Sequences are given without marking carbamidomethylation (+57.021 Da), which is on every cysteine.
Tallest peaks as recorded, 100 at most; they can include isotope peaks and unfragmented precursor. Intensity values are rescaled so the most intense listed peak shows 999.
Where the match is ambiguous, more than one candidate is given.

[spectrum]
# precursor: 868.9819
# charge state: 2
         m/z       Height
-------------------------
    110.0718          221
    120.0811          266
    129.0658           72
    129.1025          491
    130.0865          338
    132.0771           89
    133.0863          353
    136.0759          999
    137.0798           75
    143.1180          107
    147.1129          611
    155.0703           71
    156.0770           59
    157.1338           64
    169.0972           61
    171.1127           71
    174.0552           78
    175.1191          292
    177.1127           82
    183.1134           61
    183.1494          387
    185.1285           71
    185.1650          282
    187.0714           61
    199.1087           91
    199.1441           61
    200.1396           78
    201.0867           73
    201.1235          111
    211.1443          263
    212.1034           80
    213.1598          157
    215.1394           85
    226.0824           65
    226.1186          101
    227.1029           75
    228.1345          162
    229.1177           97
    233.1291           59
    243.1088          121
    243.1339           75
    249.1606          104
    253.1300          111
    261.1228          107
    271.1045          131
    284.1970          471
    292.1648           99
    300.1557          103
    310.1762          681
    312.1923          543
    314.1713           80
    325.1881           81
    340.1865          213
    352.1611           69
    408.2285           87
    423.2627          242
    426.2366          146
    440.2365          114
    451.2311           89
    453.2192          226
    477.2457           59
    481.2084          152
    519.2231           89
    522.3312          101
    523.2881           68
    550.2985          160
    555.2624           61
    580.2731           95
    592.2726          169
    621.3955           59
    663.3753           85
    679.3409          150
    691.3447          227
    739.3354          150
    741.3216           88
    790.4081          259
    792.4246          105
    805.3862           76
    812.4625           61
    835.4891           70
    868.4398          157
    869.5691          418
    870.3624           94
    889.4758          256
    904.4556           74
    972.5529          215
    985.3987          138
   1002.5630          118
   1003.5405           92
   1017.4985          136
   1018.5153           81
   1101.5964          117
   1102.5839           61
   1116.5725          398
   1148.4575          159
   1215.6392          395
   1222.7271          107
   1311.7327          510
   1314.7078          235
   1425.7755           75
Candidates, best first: {"[+27.9949]-LGINPIEHDVVVLYK": "90%"}
Calculated monoisotopic mass: 1735.9509 Da | Mass error: -0.9 ppm | Explained intensity: 61% | Cleavages seen: 13 of 14 | Observed mass: 1735.949 Da | Residues whose order the peaks leave open: L1-G2
Ions assigned: 147.1129 y1+; 310.1762 y2+; 423.2627 y3+; 522.3312 y4+; 621.3955 y5+; 835.4891 y7+; 972.5529 y8+; 1101.5964 y9+; 1311.7327 y11+; 1425.7755 y12+; 199.1087 b2+; 312.1923 b3+; 426.2366 b4+; 523.2881 b5+; 1017.4985 b9+; 1116.5725 b10+; 1215.6392 b11+; 1314.7078 b12+; 129.1025 y1-H2O+; 130.0865 y1-NH3+; 292.1648 y2-H2O+; 408.2285 b4-H2O+; 171.1127 a2+; 284.1970 a3+; 183.1494 int(PI-CO); 185.1650 int(VL-CO); 199.1441 int(VV); 200.1396 int(IN-CO); 211.1443 int(PI); 212.1034 int(NP); 213.1598 int(VL); 215.1394 int(IE-CO); 228.1345 int(IN); 243.1339 int(IE); 314.1713 int(DVV); 325.1881 int(INP); 340.1865 int(PIE); 352.1611 int(HDV); 451.2311 int(HDVV); 477.2457 int(PIEH); 481.2084 int(EHDV); 592.2726 int(PIEHD); 691.3447 int(PIEHDV); 110.0718 imm. H; 136.0759 imm. Y; 137.0798 imm. Y isotope

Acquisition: Organisms in this study: Spodoptera frugiperda and Trichoplusia ni. Conditions of this sample: strain: Sf21; material: cells; extract: tryptic peptides, high pH reversed-phase prefractionated; method: MaxQuant Andromeda peak list, HCD FTMS. The enzyme used for digestion was trypsin. Where isotope peaks gave a fragment's charge, it was converted to its singly charged m/z.